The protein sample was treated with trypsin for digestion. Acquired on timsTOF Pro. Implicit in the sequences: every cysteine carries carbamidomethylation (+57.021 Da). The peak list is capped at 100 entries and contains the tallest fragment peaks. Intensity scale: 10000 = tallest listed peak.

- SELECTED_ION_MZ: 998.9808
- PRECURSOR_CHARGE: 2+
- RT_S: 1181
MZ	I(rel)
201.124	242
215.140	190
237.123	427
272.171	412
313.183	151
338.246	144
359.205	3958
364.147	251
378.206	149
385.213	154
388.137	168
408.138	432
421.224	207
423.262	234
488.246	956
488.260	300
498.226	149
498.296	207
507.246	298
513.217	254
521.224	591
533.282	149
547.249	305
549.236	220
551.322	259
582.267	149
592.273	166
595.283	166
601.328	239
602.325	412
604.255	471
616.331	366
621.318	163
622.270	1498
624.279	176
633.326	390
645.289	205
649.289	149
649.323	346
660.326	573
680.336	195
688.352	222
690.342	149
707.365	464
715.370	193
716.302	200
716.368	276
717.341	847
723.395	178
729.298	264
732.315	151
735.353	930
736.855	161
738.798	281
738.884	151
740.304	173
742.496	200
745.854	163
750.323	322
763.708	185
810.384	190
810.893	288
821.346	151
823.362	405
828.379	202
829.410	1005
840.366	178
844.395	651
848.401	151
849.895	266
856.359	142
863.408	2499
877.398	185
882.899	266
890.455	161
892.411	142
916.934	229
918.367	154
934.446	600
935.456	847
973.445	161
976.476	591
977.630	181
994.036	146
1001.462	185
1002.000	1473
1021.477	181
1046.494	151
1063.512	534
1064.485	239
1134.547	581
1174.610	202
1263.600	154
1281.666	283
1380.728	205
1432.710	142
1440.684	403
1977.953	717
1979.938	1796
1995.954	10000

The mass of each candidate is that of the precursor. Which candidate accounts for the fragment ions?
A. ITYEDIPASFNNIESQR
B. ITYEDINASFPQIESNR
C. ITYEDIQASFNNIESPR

Option C.

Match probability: 99%
Ions assigned:
ion	m/z
b2	215.14
y2	272.17
y3	359.21
b3	378.21
int. YED	408.14
y4	488.25
b4	507.25
int. YEDI	521.22
y5	601.33
b5-H2O	604.26
b5	622.27
y12^2	688.35
y6	715.37
b6-H2O	717.34
b6	735.35
y13-H2O^2	736.86
y13^2	745.85
y14^2	810.38
y14^2 iso1	810.89
y7	829.41
b7	863.41
y15-H2O^2	882.90
b8	934.45
y8	976.48
b9	1021.48
y9-NH3	1046.49
y9	1063.51
y10	1134.55